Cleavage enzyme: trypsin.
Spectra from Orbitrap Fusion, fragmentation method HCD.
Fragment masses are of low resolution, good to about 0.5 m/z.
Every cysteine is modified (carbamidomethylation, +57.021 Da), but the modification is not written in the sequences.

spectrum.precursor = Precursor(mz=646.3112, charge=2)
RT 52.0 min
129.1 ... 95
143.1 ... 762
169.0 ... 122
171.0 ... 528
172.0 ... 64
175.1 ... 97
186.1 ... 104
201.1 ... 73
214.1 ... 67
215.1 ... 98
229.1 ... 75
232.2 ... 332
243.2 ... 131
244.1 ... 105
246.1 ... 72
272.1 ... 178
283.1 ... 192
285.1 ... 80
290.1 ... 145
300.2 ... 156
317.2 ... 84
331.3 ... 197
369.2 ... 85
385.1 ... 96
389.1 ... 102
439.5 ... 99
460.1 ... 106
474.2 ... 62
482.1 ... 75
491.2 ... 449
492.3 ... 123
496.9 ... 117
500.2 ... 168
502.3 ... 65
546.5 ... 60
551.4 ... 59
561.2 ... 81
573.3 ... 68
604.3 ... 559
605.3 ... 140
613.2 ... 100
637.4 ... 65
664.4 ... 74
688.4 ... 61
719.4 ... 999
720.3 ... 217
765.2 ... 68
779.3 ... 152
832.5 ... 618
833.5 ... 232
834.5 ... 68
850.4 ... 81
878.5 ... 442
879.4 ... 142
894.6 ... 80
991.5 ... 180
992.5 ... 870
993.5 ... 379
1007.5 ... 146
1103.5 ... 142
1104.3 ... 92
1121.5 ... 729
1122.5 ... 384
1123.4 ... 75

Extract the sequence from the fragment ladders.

Neutral precursor mass: 1290.608 Da, from m/z 646.3112 at charge 2+.

Take water plus a proton (19.018) as the start and read the y series from the C-terminus:
y1 175.1: +156.1 = R
y2 232.2: +57.1 = G
y3 331.3: +99.1 = V
y4 491.2: +159.9 = C(+57.02)
y5 604.3: +113.1 = L/I
y6 719.4: +115.1 = D
y7 832.5: +113.1 = L/I
y8 992.5: +160.0 = C(+57.02)
y9 1121.5: +129.0 = E
Last y -> MH+ (whole peptide): 170.1 = a mass that would fit A + V, or G + L/I

b ladder (N-terminus first), start = proton (1.007):
b2 171.0: +170.0 = a mass that would fit A + V, or G + L/I
b3 300.2: +129.2 = E
b4 460.1: +159.9 = C(+57.02)
b5 573.3: +113.2 = L/I
b6 688.4: +115.1 = D

Result: [170.0]ECLDLCVGR, incomplete where a mass is shown. L is written for L/I.

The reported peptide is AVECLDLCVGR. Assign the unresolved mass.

- AV: calculated 170.106, observed 170.0
Peptide mass: 1290.606 Da (calculated).

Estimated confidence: 0.99
Assignments:
143.1	a2
171.0	b2
175.1	y1
214.1	y2-H2O
215.1	y2-NH3
232.2	y2
272.1	a3
300.2	b3
331.3	y3
460.1	b4
474.2	y4-NH3
491.2	y4
492.3	y4 13C
496.9	y8^2+
573.3	b5
604.3	y5
605.3	y5 13C
637.4	precursor-H2O^2+
688.4	b6
719.4	y6
720.3	y6 13C
832.5	y7
833.5	y7 13C
992.5	y8
993.5	y8 13C
1103.5	y9-H2O
1104.3	y9-H2O 13C
1121.5	y9
1122.5	y9 13C